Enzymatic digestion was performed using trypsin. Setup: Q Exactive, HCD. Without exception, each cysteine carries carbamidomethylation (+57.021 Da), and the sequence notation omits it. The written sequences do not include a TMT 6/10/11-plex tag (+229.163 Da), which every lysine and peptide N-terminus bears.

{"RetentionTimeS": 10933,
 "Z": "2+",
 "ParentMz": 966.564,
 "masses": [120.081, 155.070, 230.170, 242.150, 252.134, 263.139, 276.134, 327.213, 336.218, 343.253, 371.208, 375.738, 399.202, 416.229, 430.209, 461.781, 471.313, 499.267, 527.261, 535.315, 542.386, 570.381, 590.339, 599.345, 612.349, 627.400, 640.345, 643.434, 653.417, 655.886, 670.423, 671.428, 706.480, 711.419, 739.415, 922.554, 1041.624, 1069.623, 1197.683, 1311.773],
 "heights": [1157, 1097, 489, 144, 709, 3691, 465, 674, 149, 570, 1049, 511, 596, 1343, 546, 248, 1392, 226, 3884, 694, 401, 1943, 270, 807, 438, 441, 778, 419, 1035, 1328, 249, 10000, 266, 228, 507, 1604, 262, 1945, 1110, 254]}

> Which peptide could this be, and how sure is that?
IQVTPPGFQLVFLPF, probability 0.99

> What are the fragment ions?
120.081 imm. F | 230.170 intact tag | 242.150 QL internal | 252.134 PPG internal | 263.139 y2 | 276.134 FQ internal | 343.253 b1 | 399.202 PPGF internal | 430.209 PGFQ internal | 471.313 b2 | 527.261 PPGFQ internal | 542.386 a3 | 570.381 b3 | 640.345 PPGFQL internal | 643.434 a4 | 653.417 b4-H2O | 671.428 b4 | 922.554 b7 | 1041.624 a8 | 1069.623 b8 | 1197.683 b9

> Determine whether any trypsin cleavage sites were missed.
Missed sites: 0.

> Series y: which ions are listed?
y2.